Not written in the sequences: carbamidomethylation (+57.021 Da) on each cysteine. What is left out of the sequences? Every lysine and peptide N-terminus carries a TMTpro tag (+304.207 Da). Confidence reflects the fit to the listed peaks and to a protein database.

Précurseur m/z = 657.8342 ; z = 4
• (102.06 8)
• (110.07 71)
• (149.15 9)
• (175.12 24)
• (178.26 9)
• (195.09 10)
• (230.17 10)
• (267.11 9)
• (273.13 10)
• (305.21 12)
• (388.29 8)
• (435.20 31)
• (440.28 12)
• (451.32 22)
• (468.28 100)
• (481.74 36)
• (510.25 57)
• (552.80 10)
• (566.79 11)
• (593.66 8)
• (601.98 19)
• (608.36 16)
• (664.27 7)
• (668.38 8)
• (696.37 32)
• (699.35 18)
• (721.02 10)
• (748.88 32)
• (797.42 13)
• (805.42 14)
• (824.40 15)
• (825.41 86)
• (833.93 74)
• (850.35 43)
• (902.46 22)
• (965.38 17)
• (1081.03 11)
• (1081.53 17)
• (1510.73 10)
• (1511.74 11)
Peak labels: y1 = 175.12, y3 = 435.20, y5 = 664.27, y6 = 850.35, y7 = 965.38, y8++ = 699.35, y9++ = 748.88, y10++ = 805.42, y11++ = 833.93, y12++ = 902.46, y12+++ = 601.98, y15++ = 1081.03, y15+++ = 721.02, b1 = 468.28, b3 = 696.37, b4 = 825.41, b5++ = 481.74, b6++ = 510.25, b7++ = 566.79, b10+++ = 593.66, y4-NH3++ = 267.11, a1 = 440.28, a3 = 668.38, a4 = 797.42, internal HG = 195.09, imm(E) = 102.06, imm(H) = 110.07, whole tag = 305.21, y15++ M+1 = 1081.53
Peptide: YPMEHGIVKDWNDMER
Confidence in the match: 0.99
Other possibilities: none close
Mods: only the fixed ones
Calculated monoisotopic mass: 2627.3122 Da
Precursor mass error: -1.7 ppm
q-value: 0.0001
Protein: Alpha-centractin (Actr1a, P61164)
Residues: 73-88
Protein's organism: Mus musculus
Residues the ladder does not order: P2-M3, N12-D13, M14-E15

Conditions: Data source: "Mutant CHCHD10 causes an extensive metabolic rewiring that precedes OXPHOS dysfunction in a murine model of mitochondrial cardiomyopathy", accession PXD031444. The biological material was derived from Mus musculus. Experimental condition: material: heart. Digestion: trypsin. The spectra come from Orbitrap Fusion Lumos, and fragmentation was by HCD.